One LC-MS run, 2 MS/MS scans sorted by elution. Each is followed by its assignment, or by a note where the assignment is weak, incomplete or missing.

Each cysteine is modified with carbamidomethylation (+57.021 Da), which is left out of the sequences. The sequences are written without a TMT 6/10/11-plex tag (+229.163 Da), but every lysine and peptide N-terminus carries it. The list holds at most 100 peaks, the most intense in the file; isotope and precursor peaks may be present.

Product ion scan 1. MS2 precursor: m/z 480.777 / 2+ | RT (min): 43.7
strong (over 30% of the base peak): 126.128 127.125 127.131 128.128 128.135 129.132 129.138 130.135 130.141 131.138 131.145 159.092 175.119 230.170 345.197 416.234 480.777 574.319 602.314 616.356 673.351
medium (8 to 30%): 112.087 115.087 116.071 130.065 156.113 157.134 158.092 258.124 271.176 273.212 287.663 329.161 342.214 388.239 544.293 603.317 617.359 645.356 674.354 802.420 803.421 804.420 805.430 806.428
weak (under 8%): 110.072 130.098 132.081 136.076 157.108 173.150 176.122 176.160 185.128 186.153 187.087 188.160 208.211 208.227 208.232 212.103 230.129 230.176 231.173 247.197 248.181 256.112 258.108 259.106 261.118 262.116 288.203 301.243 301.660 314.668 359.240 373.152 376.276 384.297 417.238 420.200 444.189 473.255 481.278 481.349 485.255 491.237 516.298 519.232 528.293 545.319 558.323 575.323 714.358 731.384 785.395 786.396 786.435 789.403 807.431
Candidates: none found

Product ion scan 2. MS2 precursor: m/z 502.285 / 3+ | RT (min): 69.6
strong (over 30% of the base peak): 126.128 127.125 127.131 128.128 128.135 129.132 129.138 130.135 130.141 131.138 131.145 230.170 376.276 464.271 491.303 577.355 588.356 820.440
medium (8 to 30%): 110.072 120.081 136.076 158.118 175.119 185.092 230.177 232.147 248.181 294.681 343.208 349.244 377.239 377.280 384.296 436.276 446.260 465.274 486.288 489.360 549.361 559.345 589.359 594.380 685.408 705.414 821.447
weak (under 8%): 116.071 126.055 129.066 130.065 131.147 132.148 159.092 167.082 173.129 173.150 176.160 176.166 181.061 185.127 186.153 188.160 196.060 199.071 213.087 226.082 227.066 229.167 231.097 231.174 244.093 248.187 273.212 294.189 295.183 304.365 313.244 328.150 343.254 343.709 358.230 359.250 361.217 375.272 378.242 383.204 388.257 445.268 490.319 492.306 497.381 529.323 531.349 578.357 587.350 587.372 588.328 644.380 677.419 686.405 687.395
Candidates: unassigned

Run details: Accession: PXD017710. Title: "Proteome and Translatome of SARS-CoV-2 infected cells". The sample was obtained from Homo sapiens. The sample: run type: fraction series; material: cells; fraction: 4. Proteins were proteolysed with trypsin. Tandem mass spectra were obtained on Q Exactive HF by means of HCD fragmentation.